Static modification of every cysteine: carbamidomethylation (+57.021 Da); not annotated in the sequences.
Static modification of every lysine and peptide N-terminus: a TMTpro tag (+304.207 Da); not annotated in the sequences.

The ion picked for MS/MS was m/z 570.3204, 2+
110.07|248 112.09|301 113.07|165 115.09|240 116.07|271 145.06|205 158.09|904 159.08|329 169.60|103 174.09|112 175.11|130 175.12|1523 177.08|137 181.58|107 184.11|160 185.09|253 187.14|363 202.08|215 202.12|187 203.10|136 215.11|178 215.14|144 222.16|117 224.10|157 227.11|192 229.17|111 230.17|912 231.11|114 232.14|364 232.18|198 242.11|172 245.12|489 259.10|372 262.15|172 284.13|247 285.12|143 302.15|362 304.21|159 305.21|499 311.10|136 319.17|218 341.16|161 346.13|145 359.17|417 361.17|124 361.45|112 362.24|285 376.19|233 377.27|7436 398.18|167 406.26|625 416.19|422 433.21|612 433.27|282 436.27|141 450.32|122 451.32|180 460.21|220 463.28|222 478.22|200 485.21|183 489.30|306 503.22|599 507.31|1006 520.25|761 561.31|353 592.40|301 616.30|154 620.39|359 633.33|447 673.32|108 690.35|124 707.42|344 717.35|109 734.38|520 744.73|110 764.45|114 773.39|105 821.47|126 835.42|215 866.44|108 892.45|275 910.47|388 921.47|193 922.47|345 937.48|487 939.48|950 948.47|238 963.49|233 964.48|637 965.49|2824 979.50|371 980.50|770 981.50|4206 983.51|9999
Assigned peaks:
175.12: y(1)
262.15: y(2)
319.17: y(3)
376.19: y(4)
433.21: y(5)
520.25: y(6)
633.33: y(7)
734.38: y(8)
406.26: b(1)
507.31: b(2)
620.39: b(3)
707.42: b(4)
764.45: b(5)
821.47: b(6)
158.09: y(1)-NH3
245.12: y(2)-NH3
302.15: y(3)-NH3
359.17: y(4)-NH3
416.19: y(5)-NH3
503.22: y(6)-NH3
616.30: y(7)-NH3
717.35: y(8)-NH3
489.30: b(2)-H2O
592.40: a(3)
561.31: p-H2O(2+)
202.08: int. SGG
259.10: int. SGGG
112.09: Imm-R-NH3
305.21: tag ion
Matches:
1. TTISGGGSR (0.99)
Mods: only the fixed ones
Calculated monoisotopic mass: 1138.6267 Da
Precursor mass error: -0.4 ppm
Protein match: Keratin, type II cytoskeletal 1 (KRT1, P04264)
Protein's organism: Homo sapiens
Precursor neutral mass: 1138.626 Da
Specificity: one end was not made by the enzyme
Residues whose order the peaks leave open: none

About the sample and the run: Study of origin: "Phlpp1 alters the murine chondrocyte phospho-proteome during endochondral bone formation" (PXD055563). The sample was prepared from Mus musculus. Experimental condition: material: chondrocytes; extract: total protein (unenriched); fraction: 12. Proteins were cut into peptides with trypsin. Instrument: Orbitrap Fusion Lumos.